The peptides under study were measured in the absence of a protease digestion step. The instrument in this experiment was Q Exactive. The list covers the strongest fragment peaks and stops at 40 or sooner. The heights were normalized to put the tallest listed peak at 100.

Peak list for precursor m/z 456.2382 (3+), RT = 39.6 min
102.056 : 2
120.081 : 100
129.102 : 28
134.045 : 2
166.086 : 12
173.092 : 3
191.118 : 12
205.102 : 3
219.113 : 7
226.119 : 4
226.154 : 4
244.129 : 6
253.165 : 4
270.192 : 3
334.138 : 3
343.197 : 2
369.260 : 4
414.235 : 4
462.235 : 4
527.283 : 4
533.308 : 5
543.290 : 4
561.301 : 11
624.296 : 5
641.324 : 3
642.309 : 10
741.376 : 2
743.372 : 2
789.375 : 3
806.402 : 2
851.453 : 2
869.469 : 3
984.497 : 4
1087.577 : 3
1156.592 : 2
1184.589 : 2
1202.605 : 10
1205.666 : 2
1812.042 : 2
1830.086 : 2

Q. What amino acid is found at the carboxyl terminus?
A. Phenylalanine, i.e. F.

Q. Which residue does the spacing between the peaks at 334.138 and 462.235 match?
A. The separation is 128.097, consistent with lysine (K) at residue mass 128.095.

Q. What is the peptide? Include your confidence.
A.
#1 FADKVPKTAENF [very strong]

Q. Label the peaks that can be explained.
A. 166.09 is y1, 806.40 is y7, 219.11 is b2, 334.14 is b3, 462.24 is b4, 561.30 is b5, 1087.58 is b10, 789.38 is y7-NH3, 1202.61 is y11-NH3, 543.29 is b5-H2O, 641.32 is b6-NH3, 1184.59 is b11-NH3, 191.12 is a2, 533.31 is a5, 173.09 is int(TA), 226.15 is int(PK), 244.13 is int(DK), 343.20 is int(DKV), 414.24 is int(ADKV), 527.28 is int(PKTAE), 102.06 is E immonium, 120.08 is F immonium

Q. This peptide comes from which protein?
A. Peptidyl-prolyl cis-trans isomerase A (Ppia, P17742), residues 25 to 36.